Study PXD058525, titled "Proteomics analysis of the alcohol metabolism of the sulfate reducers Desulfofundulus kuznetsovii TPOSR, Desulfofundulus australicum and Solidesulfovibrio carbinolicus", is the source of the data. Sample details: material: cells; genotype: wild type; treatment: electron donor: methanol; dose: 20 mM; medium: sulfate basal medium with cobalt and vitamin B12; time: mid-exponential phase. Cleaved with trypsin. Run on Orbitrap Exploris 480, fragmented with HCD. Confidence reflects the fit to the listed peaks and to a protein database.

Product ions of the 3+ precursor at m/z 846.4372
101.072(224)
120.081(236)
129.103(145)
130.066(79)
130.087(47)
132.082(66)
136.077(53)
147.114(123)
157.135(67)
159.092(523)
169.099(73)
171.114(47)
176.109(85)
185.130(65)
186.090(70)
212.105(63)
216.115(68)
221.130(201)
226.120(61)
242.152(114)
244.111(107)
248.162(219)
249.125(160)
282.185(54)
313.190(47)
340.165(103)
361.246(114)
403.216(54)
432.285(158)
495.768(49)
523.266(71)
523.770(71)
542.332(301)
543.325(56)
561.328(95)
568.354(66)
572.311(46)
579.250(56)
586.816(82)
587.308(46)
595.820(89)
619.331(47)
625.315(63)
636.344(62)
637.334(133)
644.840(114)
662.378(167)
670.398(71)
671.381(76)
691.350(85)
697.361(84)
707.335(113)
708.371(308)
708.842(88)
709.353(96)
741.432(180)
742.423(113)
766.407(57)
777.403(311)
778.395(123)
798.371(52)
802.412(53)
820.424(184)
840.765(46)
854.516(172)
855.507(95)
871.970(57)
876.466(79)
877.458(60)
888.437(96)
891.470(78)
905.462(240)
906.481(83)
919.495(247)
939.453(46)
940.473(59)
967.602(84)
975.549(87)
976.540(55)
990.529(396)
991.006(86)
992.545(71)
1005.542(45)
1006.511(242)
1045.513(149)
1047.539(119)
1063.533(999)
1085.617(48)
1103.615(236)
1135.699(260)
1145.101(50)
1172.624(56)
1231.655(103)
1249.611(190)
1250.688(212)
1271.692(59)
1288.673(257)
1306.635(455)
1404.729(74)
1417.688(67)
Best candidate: FTSQDKIVALQGWGTQDTEALTK
Probability correct: 99%
PTMs: none | Molecular formula: C112H177N29O38 | Precursor error: +3.5 ppm | Order taken from the database: F1-T2, S3-D5
Annotated peaks:
101.072: immonium Q
120.081: immonium F
129.103: y1-H2O
130.087: y1-NH3
147.114: y1
157.135: int. AL-CO
159.092: immonium W
171.114: int. VA
185.130: int. AL
186.090: int. QG
216.115: int. GW-CO
221.130: a2
242.152: int. LQ
244.111: int. GW
248.162: y2
249.125: b2
313.190: int. ALQ
361.246: y3
432.285: y4
495.768: b9²⁺
523.266: y10-H2O²⁺
523.770: y10-H2O²⁺ iso1
561.328: y5
579.250: b5
625.315: y11²⁺
636.344: b12-NH3²⁺
662.378: y6
707.335: b6
708.842: y13-H2O²⁺
766.407: b14²⁺
777.403: y7
802.412: b7-H2O
820.424: b7
840.765: precursor-NH3³⁺
888.437: y8-NH3
905.462: y8
919.495: b8
990.529: b9
1006.511: y9
1045.513: y10-H2O
1063.533: y10
1085.617: b10-H2O
1103.615: b10
1145.101: y21²⁺
1249.611: y11
1306.635: y12